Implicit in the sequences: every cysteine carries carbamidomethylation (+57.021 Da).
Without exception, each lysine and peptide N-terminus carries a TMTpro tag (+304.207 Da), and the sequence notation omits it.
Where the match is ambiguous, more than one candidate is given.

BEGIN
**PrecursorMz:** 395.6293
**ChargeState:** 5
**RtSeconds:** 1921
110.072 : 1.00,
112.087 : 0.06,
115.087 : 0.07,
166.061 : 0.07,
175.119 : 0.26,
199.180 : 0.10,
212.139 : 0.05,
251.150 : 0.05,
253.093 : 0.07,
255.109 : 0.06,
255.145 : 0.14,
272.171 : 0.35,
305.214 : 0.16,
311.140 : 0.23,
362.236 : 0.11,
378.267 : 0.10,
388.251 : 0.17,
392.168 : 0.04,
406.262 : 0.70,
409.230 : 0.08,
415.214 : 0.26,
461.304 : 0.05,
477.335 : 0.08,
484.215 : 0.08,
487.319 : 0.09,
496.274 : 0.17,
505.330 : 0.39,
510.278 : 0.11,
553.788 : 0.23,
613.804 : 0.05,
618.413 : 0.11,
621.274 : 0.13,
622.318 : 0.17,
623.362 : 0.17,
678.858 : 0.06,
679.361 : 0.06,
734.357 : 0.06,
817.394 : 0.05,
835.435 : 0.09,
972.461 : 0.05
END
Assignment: TVIIHDRPDITHPR
Conf.: 0.99
Formula: C81[13C]7H145N25[15N]2O24; Error: -1.5 ppm; Bond coverage: 12 of 13; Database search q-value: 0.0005; Source protein: SAFB-like transcription modulator (SLTM, Q9NWH9); Organism: Homo sapiens; Neutral mass: 1973.110 Da
Fragment matches:
175.119: y1
272.171: y2
409.230: y3
510.278: y4
623.362: y5
835.435: y7
496.274: y8 2+
553.788: y9 2+
622.318: y10 2+
415.214: y10 3+
678.858: y11 2+
406.262: b1
505.330: b2
618.413: b3
255.145: y2-NH3
613.804: y10-NH3 2+
487.319: b2-H2O
378.267: a1
477.335: a2
251.150: internal IH
253.093: internal HD
484.215: internal DRPD
110.072: imm. H
112.087: imm. R-NH3
305.214: whole tag
679.361: y11 2+ M+1

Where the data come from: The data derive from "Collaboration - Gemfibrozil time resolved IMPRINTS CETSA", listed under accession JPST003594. Sample organism: Homo sapiens. Time-resolved IMPRINTS-CETSA (thermal shift proteomics) study of PC3 prostate cancer cells treated with 1 mM gemfibrozil, to find proteins whose thermal stability changes over time after treatment. DMSO control and four treatment times (30 min, 2 h, 6 h, 12 h) in three biological replicates were TMT16-multiplexed per heating temperature and fractionated before LC-MS. Sample conditions: strain: PC3; fraction: 8. For digestion, trypsin was used. Setup: Q Exactive, HCD.